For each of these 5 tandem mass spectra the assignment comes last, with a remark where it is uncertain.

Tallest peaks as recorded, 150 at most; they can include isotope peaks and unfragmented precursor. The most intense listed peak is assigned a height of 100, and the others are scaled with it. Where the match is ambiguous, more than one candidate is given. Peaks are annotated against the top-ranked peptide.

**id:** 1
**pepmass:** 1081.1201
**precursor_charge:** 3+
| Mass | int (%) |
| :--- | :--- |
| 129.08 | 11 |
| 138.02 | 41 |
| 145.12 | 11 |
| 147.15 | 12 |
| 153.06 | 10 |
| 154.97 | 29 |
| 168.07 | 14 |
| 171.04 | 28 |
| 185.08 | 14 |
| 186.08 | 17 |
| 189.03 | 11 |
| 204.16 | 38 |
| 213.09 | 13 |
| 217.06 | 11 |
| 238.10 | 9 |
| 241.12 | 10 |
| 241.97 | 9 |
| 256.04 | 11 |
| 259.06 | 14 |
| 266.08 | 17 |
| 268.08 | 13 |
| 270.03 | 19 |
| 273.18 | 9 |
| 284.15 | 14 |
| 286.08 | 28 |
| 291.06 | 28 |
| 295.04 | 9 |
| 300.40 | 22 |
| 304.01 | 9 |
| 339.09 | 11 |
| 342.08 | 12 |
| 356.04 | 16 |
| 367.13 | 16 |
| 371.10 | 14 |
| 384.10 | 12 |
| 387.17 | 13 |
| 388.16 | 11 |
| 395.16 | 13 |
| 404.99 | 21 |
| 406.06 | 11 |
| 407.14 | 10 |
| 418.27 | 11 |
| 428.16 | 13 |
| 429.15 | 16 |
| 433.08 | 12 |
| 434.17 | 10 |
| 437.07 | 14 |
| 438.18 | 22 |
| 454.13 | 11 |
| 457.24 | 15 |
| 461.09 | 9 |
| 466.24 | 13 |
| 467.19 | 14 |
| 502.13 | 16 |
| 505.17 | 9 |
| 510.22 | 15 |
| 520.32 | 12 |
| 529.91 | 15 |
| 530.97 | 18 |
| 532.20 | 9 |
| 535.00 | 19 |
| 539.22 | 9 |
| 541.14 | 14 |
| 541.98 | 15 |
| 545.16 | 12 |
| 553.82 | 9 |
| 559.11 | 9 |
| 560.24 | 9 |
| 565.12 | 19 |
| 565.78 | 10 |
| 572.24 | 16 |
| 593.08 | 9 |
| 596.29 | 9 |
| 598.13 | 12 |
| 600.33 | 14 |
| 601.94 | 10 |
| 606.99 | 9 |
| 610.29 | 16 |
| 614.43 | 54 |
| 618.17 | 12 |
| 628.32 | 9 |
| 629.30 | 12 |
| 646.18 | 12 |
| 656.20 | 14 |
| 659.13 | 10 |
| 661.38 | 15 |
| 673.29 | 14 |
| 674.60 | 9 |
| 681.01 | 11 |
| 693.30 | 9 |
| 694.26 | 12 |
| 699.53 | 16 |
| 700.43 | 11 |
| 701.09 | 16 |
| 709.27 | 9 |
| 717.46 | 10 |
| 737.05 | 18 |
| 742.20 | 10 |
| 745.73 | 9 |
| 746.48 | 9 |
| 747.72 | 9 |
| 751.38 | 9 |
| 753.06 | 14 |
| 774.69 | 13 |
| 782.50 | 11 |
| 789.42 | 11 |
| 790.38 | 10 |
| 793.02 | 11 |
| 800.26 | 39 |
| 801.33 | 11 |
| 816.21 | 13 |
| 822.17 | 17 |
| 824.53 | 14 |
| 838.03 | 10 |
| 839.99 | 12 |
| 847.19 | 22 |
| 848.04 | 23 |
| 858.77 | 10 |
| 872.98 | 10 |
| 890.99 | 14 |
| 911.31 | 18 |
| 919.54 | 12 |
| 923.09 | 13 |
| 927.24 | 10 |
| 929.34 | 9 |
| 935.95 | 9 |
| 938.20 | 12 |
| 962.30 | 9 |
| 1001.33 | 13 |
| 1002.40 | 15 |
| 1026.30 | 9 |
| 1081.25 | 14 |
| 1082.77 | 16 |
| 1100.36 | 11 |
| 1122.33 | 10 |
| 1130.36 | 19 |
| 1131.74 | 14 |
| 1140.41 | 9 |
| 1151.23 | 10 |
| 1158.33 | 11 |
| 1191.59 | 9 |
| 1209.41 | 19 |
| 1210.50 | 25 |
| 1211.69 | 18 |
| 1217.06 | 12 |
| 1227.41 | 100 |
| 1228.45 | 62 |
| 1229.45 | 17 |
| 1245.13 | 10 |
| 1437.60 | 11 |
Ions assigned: none made
Possible sequences: unassigned

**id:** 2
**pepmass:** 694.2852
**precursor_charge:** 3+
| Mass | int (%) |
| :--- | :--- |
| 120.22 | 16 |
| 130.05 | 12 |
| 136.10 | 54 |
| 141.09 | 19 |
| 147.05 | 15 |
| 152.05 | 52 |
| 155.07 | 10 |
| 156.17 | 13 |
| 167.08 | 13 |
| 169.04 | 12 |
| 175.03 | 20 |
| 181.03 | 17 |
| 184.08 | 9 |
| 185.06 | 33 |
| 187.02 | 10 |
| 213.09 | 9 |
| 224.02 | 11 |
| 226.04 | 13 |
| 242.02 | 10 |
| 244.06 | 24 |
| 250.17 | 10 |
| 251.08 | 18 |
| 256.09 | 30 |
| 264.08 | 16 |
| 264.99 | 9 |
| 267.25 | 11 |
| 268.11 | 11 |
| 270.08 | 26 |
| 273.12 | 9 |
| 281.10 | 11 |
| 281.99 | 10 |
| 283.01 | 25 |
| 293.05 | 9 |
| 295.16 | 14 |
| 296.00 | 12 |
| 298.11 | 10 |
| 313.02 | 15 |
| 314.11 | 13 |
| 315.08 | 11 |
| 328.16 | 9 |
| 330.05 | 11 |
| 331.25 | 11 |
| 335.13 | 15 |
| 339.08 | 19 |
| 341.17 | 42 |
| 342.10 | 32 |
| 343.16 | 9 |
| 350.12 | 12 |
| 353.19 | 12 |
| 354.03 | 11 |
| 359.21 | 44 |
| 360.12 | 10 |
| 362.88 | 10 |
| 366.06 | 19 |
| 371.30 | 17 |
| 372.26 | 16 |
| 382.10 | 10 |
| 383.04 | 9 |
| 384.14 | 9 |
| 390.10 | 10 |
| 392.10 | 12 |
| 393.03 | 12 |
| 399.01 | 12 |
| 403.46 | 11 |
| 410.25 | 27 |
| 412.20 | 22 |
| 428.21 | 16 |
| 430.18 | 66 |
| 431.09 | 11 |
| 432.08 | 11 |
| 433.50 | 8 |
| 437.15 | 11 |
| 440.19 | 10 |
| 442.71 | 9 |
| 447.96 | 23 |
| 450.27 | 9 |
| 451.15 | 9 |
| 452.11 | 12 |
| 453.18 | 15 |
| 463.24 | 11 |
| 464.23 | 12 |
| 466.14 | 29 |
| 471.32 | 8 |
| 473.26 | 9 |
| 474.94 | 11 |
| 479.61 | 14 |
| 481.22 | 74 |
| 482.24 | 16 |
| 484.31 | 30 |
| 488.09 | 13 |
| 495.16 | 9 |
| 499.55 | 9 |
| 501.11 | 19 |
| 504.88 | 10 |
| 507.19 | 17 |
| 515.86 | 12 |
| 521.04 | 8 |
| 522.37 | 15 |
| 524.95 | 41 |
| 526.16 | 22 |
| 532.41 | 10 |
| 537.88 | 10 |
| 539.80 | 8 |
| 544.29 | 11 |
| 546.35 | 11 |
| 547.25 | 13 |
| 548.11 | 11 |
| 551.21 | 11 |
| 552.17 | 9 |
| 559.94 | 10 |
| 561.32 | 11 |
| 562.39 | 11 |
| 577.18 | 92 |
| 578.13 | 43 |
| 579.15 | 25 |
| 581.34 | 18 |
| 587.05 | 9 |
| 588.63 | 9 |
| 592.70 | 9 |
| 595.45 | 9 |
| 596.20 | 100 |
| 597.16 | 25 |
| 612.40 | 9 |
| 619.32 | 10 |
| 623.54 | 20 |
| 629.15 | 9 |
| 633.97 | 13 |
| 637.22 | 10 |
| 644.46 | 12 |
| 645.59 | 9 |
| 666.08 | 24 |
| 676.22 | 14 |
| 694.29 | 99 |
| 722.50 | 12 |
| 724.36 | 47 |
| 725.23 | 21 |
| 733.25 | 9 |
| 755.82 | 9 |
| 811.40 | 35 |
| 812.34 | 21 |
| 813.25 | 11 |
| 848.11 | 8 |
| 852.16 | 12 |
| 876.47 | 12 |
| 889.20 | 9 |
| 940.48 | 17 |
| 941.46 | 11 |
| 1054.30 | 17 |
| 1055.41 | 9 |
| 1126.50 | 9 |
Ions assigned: 175.03 is y1, 185.06 is b2-H3PO4, 244.06 is y2-H2O, 283.01 is b2, 341.17 is y3-H2O, 353.19 is b4-H3PO4, 359.21 is y3, 360.12 is y3 13C, 412.20 is y4-H2O, 430.18 is y4, 431.09 is y4 13C, 451.15 is b4, 522.37 is b11-H3PO4++, 577.18 is y5, 578.13 is y5 13C, 724.36 is y6, 725.23 is y6 13C, 811.40 is y7, 812.34 is y7 13C, 940.48 is y8, 941.46 is y8 13C
Possible sequences:
1. TT[+79.9663]PAPS[+79.9663]PGSANESFFAPSR (tentative, 60%)
2. TTPAPS[+79.9663]PGS[+79.9663]ANESFFAPSR (speculative, 15%)
3. TT[+79.9663]PAPSPGS[+79.9663]ANESFFAPSR (speculative, 15%)
4. T[+79.9663]TPAPS[+79.9663]PGSANESFFAPSR (speculative, 10%)
Species: Mus musculus

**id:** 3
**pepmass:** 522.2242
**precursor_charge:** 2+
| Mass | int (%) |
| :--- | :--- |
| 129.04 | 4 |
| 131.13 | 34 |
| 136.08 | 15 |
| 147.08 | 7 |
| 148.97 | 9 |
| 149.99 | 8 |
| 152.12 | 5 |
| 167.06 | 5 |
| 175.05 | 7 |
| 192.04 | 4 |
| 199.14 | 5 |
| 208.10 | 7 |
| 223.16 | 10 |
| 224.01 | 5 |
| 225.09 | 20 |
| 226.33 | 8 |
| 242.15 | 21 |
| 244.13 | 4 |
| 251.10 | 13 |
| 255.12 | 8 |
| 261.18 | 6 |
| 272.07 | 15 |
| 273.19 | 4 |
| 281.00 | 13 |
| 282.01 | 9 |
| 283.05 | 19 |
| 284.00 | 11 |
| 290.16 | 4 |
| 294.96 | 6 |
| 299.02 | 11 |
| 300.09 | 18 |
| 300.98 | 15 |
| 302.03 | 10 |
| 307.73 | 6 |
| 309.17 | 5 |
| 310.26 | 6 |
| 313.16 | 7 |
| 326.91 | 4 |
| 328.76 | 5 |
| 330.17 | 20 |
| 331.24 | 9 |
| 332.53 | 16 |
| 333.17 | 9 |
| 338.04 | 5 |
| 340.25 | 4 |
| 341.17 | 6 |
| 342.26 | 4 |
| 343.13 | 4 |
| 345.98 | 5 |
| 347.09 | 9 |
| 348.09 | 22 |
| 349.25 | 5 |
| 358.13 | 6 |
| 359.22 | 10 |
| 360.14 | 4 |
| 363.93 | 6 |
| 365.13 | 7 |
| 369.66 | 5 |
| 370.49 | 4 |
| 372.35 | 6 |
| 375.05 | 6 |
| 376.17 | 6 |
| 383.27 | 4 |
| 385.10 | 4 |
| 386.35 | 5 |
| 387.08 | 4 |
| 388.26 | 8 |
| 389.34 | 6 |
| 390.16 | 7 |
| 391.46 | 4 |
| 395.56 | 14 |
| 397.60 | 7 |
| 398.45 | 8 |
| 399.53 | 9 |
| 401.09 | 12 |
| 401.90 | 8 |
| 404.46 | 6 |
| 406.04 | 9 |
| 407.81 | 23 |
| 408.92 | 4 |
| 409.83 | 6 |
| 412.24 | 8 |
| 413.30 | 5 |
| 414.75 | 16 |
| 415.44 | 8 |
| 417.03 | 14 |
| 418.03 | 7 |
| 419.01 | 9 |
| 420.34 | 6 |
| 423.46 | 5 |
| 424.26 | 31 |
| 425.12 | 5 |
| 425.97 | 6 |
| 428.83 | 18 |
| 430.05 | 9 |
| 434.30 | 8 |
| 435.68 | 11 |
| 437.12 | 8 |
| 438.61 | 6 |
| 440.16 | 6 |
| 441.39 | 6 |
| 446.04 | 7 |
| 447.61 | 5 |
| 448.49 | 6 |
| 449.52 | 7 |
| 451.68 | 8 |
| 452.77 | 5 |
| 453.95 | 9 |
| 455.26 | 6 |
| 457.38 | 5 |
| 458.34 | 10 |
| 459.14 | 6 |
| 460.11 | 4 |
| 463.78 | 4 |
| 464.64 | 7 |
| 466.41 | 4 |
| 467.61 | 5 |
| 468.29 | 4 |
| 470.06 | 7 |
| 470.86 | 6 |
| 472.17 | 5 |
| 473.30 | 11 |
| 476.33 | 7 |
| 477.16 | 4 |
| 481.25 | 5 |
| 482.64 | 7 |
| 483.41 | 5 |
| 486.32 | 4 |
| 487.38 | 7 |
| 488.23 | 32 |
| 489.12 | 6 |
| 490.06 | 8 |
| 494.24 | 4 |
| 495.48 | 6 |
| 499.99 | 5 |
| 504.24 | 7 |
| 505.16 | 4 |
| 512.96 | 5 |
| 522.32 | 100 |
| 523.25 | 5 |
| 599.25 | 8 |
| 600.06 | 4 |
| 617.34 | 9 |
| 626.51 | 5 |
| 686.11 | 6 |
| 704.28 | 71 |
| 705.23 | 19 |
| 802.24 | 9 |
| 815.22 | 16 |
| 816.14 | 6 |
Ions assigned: 147.08 is y1, 225.09 is b2-NH3, 242.15 is b2, 261.18 is y3, 348.09 is y4, 440.16 is b4-H2O, 458.34 is b4, 488.23 is y6-H3PO4, 489.12 is y6-H3PO4 13C, 617.34 is y7-H3PO4, 704.28 is y8-H3PO4, 705.23 is y8-H3PO4 13C, 802.24 is y8
Possible sequences:
1. LQSES[+79.9663]ASGGK (fair, 70%)
2. LQS[+79.9663]ESASGGK (speculative, 15%)
3. LQSESAS[+79.9663]GGK (speculative, 10%)
Species: Mus musculus

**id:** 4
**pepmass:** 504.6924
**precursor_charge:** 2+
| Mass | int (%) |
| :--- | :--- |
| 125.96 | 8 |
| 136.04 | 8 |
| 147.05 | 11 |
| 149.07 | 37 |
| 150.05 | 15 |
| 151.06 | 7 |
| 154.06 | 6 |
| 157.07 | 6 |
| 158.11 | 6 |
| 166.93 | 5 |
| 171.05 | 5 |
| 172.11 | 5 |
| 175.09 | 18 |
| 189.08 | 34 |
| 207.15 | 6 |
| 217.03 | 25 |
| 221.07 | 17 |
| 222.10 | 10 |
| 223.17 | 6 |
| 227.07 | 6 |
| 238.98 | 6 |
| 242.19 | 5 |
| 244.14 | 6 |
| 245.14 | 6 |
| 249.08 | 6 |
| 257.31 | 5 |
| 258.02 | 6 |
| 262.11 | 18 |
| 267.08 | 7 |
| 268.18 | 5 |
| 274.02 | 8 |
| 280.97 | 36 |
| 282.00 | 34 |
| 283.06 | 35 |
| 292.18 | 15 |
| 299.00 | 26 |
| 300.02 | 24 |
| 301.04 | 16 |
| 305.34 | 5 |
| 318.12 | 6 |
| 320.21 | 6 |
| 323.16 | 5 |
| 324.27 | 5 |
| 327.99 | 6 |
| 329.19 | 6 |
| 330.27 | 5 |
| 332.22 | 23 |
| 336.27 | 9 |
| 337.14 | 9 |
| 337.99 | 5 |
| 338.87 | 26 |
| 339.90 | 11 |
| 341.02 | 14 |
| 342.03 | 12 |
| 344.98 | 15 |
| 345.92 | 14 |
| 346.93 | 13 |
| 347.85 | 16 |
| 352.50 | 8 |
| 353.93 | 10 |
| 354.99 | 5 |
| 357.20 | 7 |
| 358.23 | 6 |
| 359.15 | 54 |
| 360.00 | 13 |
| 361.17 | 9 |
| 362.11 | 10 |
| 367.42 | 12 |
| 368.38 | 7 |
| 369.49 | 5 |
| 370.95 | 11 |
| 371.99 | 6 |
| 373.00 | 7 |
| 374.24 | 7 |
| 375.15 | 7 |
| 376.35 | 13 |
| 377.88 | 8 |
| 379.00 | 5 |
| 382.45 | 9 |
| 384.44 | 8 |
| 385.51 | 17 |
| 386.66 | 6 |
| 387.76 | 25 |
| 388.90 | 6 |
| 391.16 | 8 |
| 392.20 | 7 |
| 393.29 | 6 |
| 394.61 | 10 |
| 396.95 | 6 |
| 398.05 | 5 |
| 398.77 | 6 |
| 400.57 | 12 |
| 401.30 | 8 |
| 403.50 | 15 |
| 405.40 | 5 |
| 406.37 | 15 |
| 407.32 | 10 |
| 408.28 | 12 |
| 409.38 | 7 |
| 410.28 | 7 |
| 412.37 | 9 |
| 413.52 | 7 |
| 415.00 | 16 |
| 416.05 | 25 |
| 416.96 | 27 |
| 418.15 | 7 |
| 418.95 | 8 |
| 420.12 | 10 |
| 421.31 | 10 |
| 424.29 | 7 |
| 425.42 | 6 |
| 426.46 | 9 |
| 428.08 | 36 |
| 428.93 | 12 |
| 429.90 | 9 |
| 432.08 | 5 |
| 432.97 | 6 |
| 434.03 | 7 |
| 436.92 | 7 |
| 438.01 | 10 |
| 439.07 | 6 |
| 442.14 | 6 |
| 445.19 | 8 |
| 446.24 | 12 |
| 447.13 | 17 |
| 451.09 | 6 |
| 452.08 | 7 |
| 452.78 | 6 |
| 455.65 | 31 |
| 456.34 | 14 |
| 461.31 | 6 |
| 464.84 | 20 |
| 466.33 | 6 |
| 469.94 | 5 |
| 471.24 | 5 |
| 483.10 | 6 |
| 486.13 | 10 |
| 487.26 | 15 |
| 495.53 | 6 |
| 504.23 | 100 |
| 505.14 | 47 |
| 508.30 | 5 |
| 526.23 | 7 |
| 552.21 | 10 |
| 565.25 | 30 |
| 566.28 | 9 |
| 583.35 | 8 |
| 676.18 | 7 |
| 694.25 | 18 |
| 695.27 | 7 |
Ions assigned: 175.09 is y1, 189.08 is a2, 217.03 is b2, 262.11 is y2, 318.12 is a3, 332.22 is y5++, 359.15 is y3, 360.00 is y3 13C, 428.08 is y4-H3PO4, 428.93 is y4-H3PO4 13C, 455.65 is parent-H3PO4++, 483.10 is b4, 526.23 is y4, 552.21 is b5-H3PO4, 565.25 is y5-H3PO4, 566.28 is y5-H3PO4 13C, 694.25 is y6-H3PO4, 695.27 is y6-H3PO4 13C
Possible sequences:
1. SEEHS[+79.9663]PSR (firm, 98%)
Error: -0.7 ppm | Bond coverage: 6 of 7 | Order not shown by the fragments: S1-E2

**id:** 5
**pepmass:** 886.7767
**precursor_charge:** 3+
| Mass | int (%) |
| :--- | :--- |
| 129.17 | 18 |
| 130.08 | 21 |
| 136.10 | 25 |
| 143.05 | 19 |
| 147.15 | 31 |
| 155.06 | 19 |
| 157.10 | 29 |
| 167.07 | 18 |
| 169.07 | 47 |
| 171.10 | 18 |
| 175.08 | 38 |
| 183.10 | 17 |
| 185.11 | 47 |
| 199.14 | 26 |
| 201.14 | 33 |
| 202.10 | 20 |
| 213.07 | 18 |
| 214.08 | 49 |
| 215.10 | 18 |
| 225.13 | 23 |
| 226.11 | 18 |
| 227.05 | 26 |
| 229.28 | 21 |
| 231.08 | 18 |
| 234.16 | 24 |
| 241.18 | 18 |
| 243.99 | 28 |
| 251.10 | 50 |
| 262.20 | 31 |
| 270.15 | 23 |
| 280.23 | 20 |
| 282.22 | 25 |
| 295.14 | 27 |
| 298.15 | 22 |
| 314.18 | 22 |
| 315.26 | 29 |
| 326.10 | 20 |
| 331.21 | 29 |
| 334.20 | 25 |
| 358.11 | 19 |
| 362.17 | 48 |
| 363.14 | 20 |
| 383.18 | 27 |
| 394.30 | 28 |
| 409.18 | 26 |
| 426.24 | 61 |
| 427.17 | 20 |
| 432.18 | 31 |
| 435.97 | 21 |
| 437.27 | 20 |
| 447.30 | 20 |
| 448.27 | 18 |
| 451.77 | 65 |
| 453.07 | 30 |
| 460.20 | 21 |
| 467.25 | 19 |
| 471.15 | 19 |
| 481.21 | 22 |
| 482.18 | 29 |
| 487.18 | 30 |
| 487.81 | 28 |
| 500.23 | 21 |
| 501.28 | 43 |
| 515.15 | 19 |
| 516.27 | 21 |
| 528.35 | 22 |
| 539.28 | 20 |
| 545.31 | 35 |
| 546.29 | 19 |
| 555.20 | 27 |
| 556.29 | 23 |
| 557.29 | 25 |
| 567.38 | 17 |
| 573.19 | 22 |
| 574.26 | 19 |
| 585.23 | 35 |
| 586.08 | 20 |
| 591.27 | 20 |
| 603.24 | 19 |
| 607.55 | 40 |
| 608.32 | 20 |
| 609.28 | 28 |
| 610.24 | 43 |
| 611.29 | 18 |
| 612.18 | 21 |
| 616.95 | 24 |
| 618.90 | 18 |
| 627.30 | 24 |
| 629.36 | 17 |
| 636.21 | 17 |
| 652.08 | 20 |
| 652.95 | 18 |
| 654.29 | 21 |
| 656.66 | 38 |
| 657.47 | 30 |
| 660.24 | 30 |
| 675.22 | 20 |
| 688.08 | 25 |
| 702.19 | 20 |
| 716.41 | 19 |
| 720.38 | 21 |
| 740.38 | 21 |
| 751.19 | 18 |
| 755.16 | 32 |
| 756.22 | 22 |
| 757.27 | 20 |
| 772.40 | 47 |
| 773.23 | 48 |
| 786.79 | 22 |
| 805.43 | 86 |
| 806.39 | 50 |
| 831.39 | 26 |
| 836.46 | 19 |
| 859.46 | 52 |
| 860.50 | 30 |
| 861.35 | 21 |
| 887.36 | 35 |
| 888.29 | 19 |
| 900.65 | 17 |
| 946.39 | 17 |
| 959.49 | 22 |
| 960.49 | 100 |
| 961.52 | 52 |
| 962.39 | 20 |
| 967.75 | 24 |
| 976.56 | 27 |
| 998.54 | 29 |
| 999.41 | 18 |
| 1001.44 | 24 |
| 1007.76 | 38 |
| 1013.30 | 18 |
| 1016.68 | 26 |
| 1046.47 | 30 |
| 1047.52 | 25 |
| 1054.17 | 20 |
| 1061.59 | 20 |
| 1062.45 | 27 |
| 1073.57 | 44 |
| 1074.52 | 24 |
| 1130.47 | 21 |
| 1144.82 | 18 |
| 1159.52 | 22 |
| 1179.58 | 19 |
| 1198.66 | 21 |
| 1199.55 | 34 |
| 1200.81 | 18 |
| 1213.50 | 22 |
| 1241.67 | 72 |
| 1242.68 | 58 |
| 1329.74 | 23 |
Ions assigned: 157.10 is y1-H2O, 175.08 is y1, 262.20 is y2, 432.18 is y4, 482.18 is b5-NH3, 545.31 is y5, 609.28 is b6-H2O, 610.24 is b6-NH3 or b13-H2O++, 618.90 is b13++, 627.30 is b6, 660.24 is b14-H3PO4++, 755.16 is y15++, 772.40 is y8, 859.46 is y9, 860.50 is y9 13C, 900.65 is b18++, 960.49 is y10, 961.52 is y10 13C, 1016.68 is y21++, 1062.45 is b11, 1073.57 is y11, 1074.52 is y11 13C, 1199.55 is b25++, 1241.67 is y13
Possible sequences:
1. NSPSLQPPSPGSST[+79.9663]PALTSGGILGLSR (tentative, 60%)
2. NSPSLQPPS[+79.9663]PGSSTPALTSGGILGLSR (speculative, 25%)
3. NSPSLQPPSPGS[+79.9663]STPALTSGGILGLSR (speculative, 5%)
4. NSPSLQPPSPGSS[+79.9663]TPALTSGGILGLSR (speculative, 5%)
Species: Mus musculus

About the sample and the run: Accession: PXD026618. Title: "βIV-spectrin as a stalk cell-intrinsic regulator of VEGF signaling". The sample was obtained from Mus musculus. Instrument = Orbitrap Fusion Lumos. MS2 resolution: low (0.5 m/z tolerance).